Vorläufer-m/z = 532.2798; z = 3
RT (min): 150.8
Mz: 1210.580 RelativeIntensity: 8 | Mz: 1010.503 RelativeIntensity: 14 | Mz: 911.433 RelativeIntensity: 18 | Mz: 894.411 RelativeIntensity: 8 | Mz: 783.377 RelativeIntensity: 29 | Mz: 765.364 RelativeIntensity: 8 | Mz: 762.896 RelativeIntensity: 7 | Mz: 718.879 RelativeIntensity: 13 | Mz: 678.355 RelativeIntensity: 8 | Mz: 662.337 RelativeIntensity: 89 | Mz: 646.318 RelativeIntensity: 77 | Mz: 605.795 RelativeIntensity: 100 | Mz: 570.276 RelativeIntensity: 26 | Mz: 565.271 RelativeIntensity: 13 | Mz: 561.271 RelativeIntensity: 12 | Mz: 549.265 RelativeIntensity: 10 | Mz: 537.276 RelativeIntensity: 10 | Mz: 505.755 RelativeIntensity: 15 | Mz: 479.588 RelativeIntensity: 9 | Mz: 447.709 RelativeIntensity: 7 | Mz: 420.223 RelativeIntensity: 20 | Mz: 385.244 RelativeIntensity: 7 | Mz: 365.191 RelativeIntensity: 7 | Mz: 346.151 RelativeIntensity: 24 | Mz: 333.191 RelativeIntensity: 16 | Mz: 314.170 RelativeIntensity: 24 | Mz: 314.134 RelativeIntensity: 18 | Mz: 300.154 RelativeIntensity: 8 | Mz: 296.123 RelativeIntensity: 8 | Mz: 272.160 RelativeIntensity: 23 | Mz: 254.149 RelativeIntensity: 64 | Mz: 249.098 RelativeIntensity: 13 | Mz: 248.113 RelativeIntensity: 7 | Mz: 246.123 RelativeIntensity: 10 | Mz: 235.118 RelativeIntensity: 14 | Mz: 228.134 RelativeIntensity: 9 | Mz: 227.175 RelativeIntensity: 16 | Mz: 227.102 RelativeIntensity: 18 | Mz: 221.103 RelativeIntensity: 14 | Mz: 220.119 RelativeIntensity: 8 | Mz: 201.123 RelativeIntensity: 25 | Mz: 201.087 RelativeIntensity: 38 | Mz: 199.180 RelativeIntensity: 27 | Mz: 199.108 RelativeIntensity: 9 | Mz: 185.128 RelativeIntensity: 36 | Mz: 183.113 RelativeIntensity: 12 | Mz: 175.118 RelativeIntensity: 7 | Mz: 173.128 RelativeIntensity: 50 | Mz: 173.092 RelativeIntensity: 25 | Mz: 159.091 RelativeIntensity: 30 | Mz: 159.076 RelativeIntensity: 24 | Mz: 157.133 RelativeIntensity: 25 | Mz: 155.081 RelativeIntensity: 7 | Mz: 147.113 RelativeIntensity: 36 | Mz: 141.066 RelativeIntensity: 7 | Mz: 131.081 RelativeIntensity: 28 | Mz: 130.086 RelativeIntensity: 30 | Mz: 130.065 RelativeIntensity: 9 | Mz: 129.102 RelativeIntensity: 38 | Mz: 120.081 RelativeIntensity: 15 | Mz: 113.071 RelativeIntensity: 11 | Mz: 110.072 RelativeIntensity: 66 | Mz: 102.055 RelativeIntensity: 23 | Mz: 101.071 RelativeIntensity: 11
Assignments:
mz,ion
101.071,Imm-Q
102.055,Imm-E
110.072,Imm-H
129.102,y1-H2O+
130.086,y1-NH3+
131.081,a2+
141.066,b2-H2O+
147.113,y1+
157.133,int(LA-CO)
159.076,b2+
159.091,Imm-W
173.092,int(AE-CO)
173.128,int(SI-CO)
183.113,int(SI-H2O)
185.128,int(LA)
199.108,int(PE-CO)
199.180,int(IL-CO)
201.087,int(AE)
201.123,int(SI)
227.102,int(PE)
227.175,int(IL)
228.134,int(VQ)
235.118,int(HP)
254.149,b3-H2O+
272.160,b3+
296.123,int(PES-H2O)
300.154,int(AEV)
314.134,int(PES)
314.170,int(LAE)
333.191,y2+
365.191,int(VQH)
385.244,b4+
420.223,y3+
447.709,y7-NH3++
479.588,y12+++
505.755,y8++
549.265,y4+
561.271,y9-H2O++
570.276,y9++
605.795,y10++
646.318,y5+
662.337,y11++
718.879,y12++
765.364,y6-H2O+
783.377,y6+
894.411,y7-NH3+
911.433,y7+
1010.503,y8+
1210.580,y10+
ID: ASILAEVQHPESWK
Est. probability: 0.99
Mods: none; Monoisotopic mass: 1593.8151 Da; Precursor error: +1.5 ppm; Matched intensity: 88%; Cleavages seen: 12 of 13; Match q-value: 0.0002; Protein match: Prion-like-, putative (Bma-ketn-1, A0A4E9FQM8); Residues: 2559-2572; Order taken from the database: A1-S2

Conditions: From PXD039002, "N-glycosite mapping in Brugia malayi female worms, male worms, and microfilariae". Sample from Brugia malayi. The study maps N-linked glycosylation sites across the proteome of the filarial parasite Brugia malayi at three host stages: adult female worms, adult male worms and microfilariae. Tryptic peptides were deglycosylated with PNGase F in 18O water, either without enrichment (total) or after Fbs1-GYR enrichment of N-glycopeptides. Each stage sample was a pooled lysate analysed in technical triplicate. Sample details: material: whole worms; time: adult male; treatment: PNGase F deglycosylation in 18O water; extract: total tryptic peptides (no enrichment). The digestion used trypsin. Instrument | Q Exactive.